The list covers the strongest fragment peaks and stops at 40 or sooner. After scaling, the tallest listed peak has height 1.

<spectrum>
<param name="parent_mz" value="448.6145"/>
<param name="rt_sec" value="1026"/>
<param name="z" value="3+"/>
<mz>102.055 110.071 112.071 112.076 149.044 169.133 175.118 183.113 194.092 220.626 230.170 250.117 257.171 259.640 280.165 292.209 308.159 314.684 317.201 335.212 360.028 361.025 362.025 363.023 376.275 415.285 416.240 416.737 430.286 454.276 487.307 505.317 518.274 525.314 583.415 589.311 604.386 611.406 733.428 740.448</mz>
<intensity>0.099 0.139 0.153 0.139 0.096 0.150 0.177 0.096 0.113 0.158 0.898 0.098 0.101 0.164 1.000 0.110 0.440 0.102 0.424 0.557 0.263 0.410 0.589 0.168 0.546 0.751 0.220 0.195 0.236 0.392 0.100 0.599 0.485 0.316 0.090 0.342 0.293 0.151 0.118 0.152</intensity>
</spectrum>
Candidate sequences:
#1 K[+229.1629]GPVEVEK[+229.1629], 85%
#2 another sequence or form, 15%
Mods: a TMT 6/10/11-plex tag on K1 and a TMT 6/10/11-plex tag on K8
Explained intensity: 33%
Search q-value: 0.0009
Protein match: GAF domain-containing protein (DQK91_11215, A0A6P1ZK94)
Organism: Oceanidesulfovibrio marinus
Precursor neutral mass: 1342.822 Da
Peak labels:
  102.055 imm E
  230.170 tag ion
  376.275 y_1
  415.285 b_2
  487.307 y_2-H2O
  505.317 y_2
  583.415 a_4
  604.386 y_3
  611.406 b_4
  733.428 y_4
  740.448 b_5

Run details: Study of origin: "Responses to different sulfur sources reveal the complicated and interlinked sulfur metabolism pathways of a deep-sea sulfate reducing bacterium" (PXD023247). The sample was obtained from Oceanidesulfovibrio marinus. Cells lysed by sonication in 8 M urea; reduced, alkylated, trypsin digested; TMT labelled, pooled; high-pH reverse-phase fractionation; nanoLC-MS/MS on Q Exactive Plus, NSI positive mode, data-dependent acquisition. Recorded for this sample: run type: fraction series; strain: CS1; material: cells. Enzyme used for proteolysis: trypsin. Acquisition: HCD on Q Exactive Plus.